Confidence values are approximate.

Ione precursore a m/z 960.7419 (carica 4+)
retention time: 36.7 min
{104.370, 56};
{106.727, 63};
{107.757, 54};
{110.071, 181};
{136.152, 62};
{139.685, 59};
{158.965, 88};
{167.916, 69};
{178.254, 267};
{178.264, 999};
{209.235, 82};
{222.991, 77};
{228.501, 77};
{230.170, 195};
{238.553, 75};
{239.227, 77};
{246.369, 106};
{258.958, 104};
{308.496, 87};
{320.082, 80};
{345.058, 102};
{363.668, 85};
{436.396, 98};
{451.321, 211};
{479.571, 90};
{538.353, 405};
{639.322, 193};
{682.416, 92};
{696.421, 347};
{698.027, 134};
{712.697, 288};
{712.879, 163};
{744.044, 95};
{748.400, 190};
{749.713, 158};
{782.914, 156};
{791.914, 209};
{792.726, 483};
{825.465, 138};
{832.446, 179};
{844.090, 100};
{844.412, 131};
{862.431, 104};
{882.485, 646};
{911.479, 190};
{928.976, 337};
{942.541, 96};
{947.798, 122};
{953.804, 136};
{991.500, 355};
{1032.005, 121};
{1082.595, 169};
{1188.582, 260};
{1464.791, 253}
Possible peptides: {"[TMTpro]-K[TMTpro]DEGEGAEASVGAGDHQEPGVETVGESASK[TMTpro]": "90%"}
PTMs: a TMTpro tag on the N-terminus, a TMTpro tag on K1 and a TMTpro tag on K30; Error: +2.8 ppm; Matched intensity: 49%; Backbone bonds with an ion: 14 of 29; Order taken from the database: K1-E8, V11-D15, H16-Q17, P19-G20, V21-E22, S27-A28
Interpreted peaks:
110.071	immonium H
451.321	y1
538.353	y2
696.421	y4
712.879	b8^2
748.400	b9^2
749.713	b17^3
782.914	b10-H2O^2
791.914	b10^2
792.726	b18^3
825.465	y5
832.446	b11-H2O^2
844.090	b20^3
882.485	y6
953.804	b23^3
991.500	b15^2
1082.595	y8
1188.582	b18^2
1464.791	y12

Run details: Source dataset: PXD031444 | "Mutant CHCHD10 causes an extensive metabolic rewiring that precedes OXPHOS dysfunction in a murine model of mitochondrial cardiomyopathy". The sample analysed here came from Mus musculus. Sample details: material: heart. The protein sample was treated with trypsin for digestion. Fragment spectra were generated by HCD and measured on Orbitrap Fusion Lumos.